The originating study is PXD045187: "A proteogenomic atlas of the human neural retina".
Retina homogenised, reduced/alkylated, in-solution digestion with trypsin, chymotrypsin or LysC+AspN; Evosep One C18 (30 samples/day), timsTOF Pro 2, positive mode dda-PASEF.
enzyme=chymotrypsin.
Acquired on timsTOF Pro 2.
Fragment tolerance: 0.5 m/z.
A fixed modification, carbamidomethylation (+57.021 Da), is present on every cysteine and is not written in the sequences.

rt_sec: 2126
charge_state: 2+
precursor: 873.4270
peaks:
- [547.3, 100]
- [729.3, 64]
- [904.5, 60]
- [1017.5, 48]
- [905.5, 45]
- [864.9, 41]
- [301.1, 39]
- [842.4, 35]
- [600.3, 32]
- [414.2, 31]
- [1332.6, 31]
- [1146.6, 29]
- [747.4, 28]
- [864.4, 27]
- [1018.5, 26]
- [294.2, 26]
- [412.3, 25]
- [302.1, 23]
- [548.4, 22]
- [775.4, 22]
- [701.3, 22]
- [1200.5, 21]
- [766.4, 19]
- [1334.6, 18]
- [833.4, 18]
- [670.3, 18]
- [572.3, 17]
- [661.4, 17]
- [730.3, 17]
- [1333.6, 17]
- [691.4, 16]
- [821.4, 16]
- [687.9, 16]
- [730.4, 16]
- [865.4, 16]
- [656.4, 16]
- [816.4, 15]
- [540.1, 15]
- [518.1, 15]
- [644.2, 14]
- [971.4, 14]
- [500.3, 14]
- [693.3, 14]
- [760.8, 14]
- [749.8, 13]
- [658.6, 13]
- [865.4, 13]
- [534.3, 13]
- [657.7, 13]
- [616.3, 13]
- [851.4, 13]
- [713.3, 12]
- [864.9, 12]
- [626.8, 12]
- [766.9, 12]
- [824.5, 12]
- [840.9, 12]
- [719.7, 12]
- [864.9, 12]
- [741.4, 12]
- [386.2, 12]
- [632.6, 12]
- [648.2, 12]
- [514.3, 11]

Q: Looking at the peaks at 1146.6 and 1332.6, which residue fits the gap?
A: The residue mass of tryptophan (W) is 186.1, which matches the gap of 186.0.

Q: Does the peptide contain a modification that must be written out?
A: No, none.

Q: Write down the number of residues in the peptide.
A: Its length is 15 residues.

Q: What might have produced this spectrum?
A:
1. NEGLWEIENNPGVKF [very high]

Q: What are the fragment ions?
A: 294.2 (y2), 547.3 (y5), 661.4 (y6), 775.4 (y7), 904.5 (y8), 1017.5 (y9), 1146.6 (y10), 1332.6 (y11), 816.4 (y14(2+)), 301.1 (b3), 414.2 (b4), 600.3 (b5), 729.3 (b6), 842.4 (b7), 971.4 (b8), 824.5 (b7-H2O), 386.2 (a4), 572.3 (a5), 701.3 (a6), 864.9 (parent-H2O(2+)), 548.4 (y5+i), 730.3 (b6+i), 1018.5 (y9+i), 1333.6 (y11+i)

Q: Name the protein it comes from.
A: Hepatoma-derived growth factor-related protein 3 (HDGFL3, Q9Y3E1), residues 82 to 96.

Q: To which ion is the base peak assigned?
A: For m/z 547.3, the assignment is y5: the last 5 residues (PGVKF), charge 1+.